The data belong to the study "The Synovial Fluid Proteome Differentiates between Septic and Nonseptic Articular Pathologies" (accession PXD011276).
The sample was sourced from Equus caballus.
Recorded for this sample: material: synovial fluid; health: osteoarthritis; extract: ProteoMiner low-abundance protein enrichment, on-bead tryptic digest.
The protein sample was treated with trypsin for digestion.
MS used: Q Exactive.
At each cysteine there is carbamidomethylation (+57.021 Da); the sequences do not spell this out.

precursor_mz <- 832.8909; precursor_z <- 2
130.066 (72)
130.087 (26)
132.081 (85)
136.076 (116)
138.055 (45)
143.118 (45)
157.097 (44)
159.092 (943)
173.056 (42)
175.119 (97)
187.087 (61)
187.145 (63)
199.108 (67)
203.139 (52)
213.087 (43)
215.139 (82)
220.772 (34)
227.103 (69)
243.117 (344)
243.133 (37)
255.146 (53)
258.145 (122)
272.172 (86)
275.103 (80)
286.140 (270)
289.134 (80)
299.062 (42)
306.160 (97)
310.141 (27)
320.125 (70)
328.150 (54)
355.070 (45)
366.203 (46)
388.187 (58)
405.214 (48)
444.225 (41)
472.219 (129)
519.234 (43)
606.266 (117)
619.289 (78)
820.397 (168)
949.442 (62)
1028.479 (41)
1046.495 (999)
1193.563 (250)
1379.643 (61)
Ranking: {"DGLWFPETISCSPR": "almost certain"}
Formula: C74H109N19O23S
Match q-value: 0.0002
Source protein: Sushi, von Willebrand factor type A, EGF and pentraxin domain-containing protein 1 (SVEP1, F6Z058)
Order not shown by the fragments: D1-G2, T8-I9, C11-S12
What each peak is:
Imm-W 159.092
b2+ 173.056
y1+ 175.119
int TI-CO 187.145
int PE-CO 199.108
int TI 215.139
int PE 227.103
y2-NH3+ 255.146
a3+ 258.145
y2+ 272.172
b3+ 286.140
int PET-H2O 310.141
int PET 328.150
a4+ 444.225
b4+ 472.219
y4+ 519.234
y5+ 606.266
b5+ 619.289
y7+ 820.397
y8+ 949.442
y9-H2O+ 1028.479
y9+ 1046.495
y10+ 1193.563
y11+ 1379.643